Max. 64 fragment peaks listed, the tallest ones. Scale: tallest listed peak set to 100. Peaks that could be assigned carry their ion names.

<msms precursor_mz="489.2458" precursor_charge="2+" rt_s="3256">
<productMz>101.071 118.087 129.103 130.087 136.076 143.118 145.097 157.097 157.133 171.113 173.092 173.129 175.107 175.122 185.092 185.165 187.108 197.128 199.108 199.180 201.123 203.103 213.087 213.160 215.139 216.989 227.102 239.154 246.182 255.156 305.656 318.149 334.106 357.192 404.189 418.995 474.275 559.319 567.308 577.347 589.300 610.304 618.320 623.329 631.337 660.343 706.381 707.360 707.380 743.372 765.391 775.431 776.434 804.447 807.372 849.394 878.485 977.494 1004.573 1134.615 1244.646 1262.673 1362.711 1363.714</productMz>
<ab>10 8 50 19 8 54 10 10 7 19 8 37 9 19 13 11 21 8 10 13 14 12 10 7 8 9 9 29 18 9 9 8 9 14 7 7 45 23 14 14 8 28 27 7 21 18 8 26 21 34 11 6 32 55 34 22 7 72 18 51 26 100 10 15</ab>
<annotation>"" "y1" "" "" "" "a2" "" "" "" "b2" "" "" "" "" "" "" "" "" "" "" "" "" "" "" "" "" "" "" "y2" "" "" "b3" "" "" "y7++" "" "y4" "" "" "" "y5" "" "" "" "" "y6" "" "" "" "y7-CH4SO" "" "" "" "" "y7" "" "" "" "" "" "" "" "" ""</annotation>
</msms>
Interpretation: GLM[+15.9949]ADPMKV
Chance of being right: 99%
Elemental formula: C41H72N10O13S2
Calculated mass: 976.4722 Da
Mass error: +5.0 ppm
Protein match: Nuclear receptor corepressor 2 (NCOR2, Q9Y618)
Position in protein: 414-422
Protein's organism: Homo sapiens
Order taken from the database: G1-L2, P6-M7

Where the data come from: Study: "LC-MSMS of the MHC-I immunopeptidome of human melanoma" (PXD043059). The sample was sourced from Homo sapiens. Sample details: extract: MHC class I immunoprecipitated peptides. Measurement was carried out with no protease digestion. Acquisition was done on orbitrap.